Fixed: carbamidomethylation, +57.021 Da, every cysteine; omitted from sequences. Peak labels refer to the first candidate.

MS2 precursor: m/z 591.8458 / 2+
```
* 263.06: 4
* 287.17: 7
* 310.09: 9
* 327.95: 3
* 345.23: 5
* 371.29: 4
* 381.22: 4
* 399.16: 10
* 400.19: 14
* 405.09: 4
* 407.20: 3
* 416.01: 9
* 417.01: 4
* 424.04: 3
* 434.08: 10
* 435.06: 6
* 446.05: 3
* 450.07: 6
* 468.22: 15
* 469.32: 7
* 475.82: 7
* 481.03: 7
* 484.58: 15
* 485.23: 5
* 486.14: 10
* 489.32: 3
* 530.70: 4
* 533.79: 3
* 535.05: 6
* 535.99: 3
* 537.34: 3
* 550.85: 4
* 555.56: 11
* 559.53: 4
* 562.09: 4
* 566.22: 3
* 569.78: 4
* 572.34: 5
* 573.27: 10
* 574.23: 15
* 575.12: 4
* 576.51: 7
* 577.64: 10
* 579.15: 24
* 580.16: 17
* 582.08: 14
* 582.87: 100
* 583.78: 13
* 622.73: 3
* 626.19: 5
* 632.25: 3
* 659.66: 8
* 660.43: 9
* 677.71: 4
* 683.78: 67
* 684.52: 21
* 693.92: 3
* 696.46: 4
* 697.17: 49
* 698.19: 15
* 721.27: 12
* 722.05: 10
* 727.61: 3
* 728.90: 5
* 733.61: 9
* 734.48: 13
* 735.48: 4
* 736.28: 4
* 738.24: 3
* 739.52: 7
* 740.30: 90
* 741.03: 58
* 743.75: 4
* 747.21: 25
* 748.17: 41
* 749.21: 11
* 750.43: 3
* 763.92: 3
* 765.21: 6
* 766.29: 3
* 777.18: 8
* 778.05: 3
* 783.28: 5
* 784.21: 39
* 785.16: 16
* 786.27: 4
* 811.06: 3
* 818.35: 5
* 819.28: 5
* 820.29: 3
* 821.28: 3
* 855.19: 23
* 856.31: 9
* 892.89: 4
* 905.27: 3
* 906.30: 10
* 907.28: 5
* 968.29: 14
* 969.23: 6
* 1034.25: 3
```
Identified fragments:
y4	400.19
y7	697.17
y8	784.21
y9	855.19
y10	968.29
y10++	484.58
b3	327.95
b4	399.16
b5	486.14
b8	783.28
b3-H2O	310.09
b5-H2O	468.22
b8-H2O	765.21
precursor-H2O++	582.87
y7 iso1	698.19
y8 iso1	785.16
y9 iso1	856.31
y10 iso1	969.23
Proposed sequence: LTIASPSIGPAR (prob. 99%)
PTMs: none | Chemical formula: C52H91N15O16 | Error: +0.2 ppm | Matched intensity: 32% | Backbone bonds with an ion: 5 of 11 | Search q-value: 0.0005 | Protein match: non-specific serine/threonine protein kinase (KP509_09G101600, A0A8T2UA45) | Position in protein: 120-131 | Neutral mass: 1181.677 Da

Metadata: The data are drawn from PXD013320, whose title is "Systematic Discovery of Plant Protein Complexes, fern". The sample material stems from Ceratopteris richardii. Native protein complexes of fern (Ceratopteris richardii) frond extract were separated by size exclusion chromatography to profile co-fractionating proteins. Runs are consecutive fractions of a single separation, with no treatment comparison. Experimental condition: run type: fraction series; material: frond extract; extract: native extract, size exclusion chromatography. Cleavage enzyme: trypsin. Mass spectrometer: Orbitrap Fusion. Low-resolution MS/MS; allow 0.5 m/z on fragment masses.